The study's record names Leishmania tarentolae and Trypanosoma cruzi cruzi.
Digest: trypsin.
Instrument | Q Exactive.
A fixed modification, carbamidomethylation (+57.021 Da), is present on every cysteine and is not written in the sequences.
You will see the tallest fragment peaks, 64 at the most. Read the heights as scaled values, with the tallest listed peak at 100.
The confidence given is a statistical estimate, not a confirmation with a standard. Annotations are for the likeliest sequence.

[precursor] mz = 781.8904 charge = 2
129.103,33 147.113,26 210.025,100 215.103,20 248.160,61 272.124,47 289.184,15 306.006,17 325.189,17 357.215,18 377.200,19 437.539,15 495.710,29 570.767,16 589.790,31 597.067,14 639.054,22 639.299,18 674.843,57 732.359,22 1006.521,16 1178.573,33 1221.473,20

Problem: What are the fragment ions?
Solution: y1+ +K = 147.11; y2+ +T = 248.16; y3+ +E = 377.20; y8+ = 1006.52; y10+ +DG = 1178.57; y10++ = 589.79; y12++ +GL = 674.84; y13++ +N(+0.98) = 732.36; b2+ +VN(+0.98) = 215.10; b3+ +G = 272.12; y1-H2O+ = 129.10

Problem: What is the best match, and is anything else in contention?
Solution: VN(+0.98)GLDGKQEMLETK (0.99)

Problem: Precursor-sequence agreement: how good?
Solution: Theory gives m/z 781.8902; the error is then +0.3 ppm.

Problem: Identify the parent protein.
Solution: Dihydrolipoyl dehydrogenase (ECC02_003979, A0A7J6Y8L3, Trypanosoma cruzi), residues 238 to 251; it is shared, with other genes numbering 2.

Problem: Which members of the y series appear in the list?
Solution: y1, y2, y3, y8, y10, y12 and y13.